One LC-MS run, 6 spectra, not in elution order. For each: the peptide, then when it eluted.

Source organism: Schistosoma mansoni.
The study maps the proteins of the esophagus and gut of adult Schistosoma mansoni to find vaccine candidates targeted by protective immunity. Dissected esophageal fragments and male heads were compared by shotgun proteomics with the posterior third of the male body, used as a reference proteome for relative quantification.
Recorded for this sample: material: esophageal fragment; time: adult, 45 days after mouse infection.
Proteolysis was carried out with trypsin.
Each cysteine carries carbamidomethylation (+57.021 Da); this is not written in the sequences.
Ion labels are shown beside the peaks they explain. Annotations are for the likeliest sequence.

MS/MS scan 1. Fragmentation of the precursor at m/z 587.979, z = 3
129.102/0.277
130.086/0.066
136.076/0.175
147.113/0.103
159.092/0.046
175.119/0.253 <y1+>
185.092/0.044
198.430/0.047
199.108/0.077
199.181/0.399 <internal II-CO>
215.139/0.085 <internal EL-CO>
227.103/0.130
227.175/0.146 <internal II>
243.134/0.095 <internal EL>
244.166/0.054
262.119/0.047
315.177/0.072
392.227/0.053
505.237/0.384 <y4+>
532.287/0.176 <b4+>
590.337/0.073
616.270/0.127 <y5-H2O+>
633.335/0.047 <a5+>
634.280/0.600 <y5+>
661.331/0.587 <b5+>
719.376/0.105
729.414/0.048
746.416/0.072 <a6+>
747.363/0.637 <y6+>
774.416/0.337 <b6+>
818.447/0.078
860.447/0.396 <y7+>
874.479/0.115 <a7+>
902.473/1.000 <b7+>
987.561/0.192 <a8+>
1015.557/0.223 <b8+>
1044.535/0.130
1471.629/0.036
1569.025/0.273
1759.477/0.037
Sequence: IRFDELQIIESQDR (fairly confident)
RT (min): 57.8

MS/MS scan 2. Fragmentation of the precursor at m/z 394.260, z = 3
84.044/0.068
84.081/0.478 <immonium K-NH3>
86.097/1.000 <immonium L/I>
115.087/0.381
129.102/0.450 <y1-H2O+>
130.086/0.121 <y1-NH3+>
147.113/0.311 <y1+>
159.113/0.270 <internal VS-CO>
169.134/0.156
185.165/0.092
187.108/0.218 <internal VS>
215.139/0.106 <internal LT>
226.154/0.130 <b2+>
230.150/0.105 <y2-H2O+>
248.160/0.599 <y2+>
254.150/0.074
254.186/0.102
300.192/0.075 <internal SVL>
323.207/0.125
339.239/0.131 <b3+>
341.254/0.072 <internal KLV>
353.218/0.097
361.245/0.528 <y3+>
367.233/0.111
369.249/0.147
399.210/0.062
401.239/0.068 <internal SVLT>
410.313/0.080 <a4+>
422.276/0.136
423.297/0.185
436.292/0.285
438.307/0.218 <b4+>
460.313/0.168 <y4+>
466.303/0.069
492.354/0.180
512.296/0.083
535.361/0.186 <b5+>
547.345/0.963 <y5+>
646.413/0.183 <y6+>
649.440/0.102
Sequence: PKLVPVSVLTK (confident)
RT (min): 43.7

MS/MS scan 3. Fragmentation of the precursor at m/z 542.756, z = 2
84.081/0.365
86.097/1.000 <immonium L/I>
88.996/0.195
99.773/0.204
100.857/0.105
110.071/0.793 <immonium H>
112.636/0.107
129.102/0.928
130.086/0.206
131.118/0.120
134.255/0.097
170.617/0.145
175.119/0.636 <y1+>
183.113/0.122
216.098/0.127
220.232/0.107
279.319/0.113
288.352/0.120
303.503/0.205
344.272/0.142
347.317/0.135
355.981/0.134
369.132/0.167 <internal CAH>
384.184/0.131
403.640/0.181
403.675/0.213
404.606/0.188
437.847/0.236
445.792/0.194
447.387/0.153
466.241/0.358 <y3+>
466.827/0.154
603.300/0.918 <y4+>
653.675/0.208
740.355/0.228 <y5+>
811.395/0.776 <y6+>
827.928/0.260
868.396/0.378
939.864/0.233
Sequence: ICAHHYQR (confident)
RT (min): 15.4

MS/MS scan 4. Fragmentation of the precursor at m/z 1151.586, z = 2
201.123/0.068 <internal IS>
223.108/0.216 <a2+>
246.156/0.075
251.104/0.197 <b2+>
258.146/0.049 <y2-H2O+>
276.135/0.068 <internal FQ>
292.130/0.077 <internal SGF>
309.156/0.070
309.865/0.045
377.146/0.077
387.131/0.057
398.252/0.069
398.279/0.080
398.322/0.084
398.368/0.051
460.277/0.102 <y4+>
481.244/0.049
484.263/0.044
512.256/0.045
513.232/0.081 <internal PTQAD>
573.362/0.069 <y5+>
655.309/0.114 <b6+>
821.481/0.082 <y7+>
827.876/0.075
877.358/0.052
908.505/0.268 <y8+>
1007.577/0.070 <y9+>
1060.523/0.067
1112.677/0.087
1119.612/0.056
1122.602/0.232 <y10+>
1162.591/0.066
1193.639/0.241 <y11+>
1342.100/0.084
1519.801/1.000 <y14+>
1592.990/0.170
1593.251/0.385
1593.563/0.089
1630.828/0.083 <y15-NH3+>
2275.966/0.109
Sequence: SYISGFQPTQADVSTFIALEK (confident)
RT (min): 71.6

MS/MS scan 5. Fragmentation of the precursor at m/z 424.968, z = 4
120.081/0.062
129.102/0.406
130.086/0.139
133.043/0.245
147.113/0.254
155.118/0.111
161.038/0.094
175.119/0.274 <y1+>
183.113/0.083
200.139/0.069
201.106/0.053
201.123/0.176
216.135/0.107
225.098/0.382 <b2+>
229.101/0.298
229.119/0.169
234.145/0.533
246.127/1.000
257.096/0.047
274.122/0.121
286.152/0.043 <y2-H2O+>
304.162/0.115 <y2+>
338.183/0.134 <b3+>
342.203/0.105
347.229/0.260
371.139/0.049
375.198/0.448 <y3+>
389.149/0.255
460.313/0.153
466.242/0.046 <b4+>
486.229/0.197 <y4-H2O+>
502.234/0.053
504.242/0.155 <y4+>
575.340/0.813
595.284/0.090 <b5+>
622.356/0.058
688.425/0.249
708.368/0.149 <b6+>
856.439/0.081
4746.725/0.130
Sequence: SHIQELKEDLEAER (confident)
RT (min): 41.2

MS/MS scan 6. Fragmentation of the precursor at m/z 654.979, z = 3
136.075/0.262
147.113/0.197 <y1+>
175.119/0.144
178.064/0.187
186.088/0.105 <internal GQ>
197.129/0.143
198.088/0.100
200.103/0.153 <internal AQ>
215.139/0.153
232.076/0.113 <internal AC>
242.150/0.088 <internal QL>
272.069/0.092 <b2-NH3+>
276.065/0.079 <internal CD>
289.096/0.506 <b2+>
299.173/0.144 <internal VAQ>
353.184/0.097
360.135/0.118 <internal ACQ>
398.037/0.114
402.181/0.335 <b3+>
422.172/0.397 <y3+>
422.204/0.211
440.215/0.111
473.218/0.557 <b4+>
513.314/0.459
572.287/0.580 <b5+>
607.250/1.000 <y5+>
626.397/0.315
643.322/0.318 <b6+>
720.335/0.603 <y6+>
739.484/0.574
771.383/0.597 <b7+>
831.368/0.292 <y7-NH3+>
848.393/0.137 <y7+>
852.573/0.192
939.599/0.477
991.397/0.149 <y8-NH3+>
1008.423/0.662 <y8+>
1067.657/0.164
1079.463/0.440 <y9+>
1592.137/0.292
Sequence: CQLAVAQLACQLGQCDK (confident)
RT (min): 58.1